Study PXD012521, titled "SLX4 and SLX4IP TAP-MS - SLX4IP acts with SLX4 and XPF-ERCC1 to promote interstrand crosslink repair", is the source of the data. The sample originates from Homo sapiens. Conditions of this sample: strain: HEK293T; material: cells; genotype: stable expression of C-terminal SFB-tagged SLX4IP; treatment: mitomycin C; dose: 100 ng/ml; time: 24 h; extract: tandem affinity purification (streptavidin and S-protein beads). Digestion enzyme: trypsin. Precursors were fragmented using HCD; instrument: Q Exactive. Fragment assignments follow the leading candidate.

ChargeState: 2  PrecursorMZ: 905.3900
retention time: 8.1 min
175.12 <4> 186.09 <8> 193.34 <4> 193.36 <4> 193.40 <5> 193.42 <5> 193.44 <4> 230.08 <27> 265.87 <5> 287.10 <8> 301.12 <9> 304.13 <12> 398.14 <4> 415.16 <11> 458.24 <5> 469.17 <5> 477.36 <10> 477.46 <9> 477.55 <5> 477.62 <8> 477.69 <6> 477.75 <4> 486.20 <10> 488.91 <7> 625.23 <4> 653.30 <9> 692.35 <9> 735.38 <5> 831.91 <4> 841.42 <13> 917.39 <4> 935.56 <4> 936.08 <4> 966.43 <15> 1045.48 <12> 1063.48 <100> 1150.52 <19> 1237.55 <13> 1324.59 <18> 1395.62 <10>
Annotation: 653.30 = y6 | 966.43 = y9 | 1063.48 = y10 | 1150.52 = y11 | 1237.55 = y12 | 1324.59 = y13 | 1395.62 = y14 | 230.08 = b2 | 287.10 = b3 | 415.16 = b4 | 486.20 = b5 | 1045.48 = y10-H2O | 398.14 = b4-NH3 | 469.17 = b5-NH3 | 186.09 = internal-GQ | 301.12 = internal-DGQ
Possible peptides: {"NDGQASSSPPSESM[Dioxidation]GQAK": "85%"}
Formula: C69H112N22O33S
Precursor error: +9.5 ppm
Precursor neutral mass: 1808.765 Da